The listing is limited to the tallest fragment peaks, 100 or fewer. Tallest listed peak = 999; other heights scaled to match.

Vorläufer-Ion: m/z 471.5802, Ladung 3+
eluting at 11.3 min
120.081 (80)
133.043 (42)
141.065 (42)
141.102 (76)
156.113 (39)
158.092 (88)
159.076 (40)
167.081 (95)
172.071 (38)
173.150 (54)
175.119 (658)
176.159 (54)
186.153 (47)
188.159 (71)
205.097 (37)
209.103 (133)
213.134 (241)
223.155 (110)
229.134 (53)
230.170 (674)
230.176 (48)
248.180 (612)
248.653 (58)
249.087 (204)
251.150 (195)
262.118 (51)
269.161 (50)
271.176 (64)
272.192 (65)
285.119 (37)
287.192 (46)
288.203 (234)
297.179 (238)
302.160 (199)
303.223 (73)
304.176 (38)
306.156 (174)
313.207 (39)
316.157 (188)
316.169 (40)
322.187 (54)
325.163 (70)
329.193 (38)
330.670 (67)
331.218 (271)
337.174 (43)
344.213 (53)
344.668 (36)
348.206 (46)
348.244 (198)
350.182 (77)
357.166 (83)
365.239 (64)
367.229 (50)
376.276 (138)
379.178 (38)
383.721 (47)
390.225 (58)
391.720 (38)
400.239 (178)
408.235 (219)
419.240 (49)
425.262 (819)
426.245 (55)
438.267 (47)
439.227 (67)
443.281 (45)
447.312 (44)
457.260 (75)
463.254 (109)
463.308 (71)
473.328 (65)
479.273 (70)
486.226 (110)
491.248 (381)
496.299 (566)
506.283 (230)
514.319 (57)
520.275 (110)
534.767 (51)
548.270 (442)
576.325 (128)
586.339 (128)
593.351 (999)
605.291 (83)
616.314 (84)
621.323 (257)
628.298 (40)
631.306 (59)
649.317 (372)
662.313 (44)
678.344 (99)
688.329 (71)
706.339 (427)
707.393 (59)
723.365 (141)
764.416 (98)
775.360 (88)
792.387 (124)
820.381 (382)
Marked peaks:
175.119 → y1 +R
288.203 → y2 +L
425.262 → y3 +H
213.134 → y3++
496.299 → y4 +A
248.653 → y4++
593.351 → y5 +P
297.179 → y5++
707.393 → y6 +N
764.416 → y7 +G
331.218 → b1 +[TMT6plex]-T
491.248 → b2 +C[Carbamidomethyl]
548.270 → b3 +G
649.317 → b4 +T
706.339 → b5 +G
820.381 → b6 +N
158.092 → y1-NH3
271.176 → y2-NH3
408.235 → y3-NH3
479.273 → y4-NH3
576.325 → y5-NH3
631.306 → b4-H2O
688.329 → b5-H2O
303.223 → a1
463.254 → a2
520.275 → a3
621.323 → a4
678.344 → a5
792.387 → a6
141.065 → int. GT-H2O
159.076 → int. GT
172.071 → int. GN
209.103 → int. AH
223.155 → int. HL-CO
251.150 → int. HL
306.156 → int. PAH
322.187 → int. AHL
419.240 → int. PAHL
133.043 → imm C(cam)
230.170 → cleaved tag
First choice: [TMT6plex]-TC[Carbamidomethyl]GTGNPAHLR
ID confidence: 0.99
PTMs: a TMT 6/10/11-plex tag on the N-terminus and carbamidomethylation on C2; Elemental formula: C55[13C]4H98N19[15N]O18S; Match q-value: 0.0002; From protein: Double zinc ribbon and ankyrin repeat-containing protein 1 (Dzank1, D4A039); Protein positions: 313-323; Organism: Rattus norvegicus; Measured neutral mass: 1411.719 Da

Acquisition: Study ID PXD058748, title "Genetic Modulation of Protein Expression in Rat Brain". Source species: Rattus norvegicus. Sample details: material: whole brain. Enzymatic digestion was performed using trypsin. Acquisition: HCD on Orbitrap Fusion.